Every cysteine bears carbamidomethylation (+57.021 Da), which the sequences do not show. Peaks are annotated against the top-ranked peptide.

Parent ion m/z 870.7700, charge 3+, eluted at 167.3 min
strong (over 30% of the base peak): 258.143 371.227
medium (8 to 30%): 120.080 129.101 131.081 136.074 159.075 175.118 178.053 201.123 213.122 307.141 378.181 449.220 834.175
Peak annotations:
307.141 y2
378.181 y3
449.220 y4
159.075 b2
258.143 b3
371.227 b4
129.101 y1-H2O
131.081 a2
201.123 int IS
120.080 Imm-F
Leading candidate: SAVLISSKPGCFIAGADINM(+15.99)LAACK (fairly confident)
Molecular formula: C112H188N30O35S3 | Calculated monoisotopic mass: 2609.3016 Da | Protein: Trifunctional enzyme subunit alpha, mitochondrial (HADHA, P40939) | Protein positions: 87-111 | Observed mass: 2609.288 Da | Stretches of unproven order: S1-A2, I5-L21, C24-K25

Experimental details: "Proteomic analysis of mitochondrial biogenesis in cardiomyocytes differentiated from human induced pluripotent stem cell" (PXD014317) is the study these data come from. Organisms in this study: Homo sapiens and Mus musculus. Recorded for this sample: material: iPSC-derived cardiomyocytes; time: day 115 of differentiation; extract: mitochondria-enriched protein extract. Protease used: trypsin. Spectrometer: Q Exactive.